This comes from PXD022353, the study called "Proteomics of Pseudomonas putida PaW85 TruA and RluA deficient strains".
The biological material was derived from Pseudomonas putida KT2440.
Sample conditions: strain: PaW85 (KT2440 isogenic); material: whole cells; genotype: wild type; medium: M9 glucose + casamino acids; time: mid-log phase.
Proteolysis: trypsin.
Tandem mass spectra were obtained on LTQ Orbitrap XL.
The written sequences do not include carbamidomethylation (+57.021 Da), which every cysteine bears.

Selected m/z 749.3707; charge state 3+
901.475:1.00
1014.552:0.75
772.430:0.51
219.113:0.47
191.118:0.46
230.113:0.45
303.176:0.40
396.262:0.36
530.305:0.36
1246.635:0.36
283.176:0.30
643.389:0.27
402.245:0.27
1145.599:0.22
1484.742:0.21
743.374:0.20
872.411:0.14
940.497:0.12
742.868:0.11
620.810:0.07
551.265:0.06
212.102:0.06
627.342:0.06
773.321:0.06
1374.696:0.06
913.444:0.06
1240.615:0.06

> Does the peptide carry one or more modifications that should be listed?
No modifications to list.

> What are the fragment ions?
y3: 303.18
y4: 402.25
y5: 530.31
y6: 643.39
y7: 772.43
y8: 901.48
y9: 1014.55
y10: 1145.60
y11: 1246.64
y12: 1374.70
b2: 230.11
b8: 872.41
b2-H2O: 212.10
parent-H2O 3+: 743.37

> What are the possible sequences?
TQESAQQVQTMIEELQVGAR (very high, 99%)

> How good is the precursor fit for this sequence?
The m/z calculates to 749.3742, so the error is -4.7 ppm.

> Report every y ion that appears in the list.
y3, y4, y5, y6, y7, y8, y9, y10, y11 and y12.

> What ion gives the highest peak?
m/z 901.475, ion y8, the last 8 residues (EELQVGAR), charge 1+.

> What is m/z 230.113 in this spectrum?
The peak at m/z 230.113 is assigned to b2, which represents the first 2 residues (TQ), charge 1+.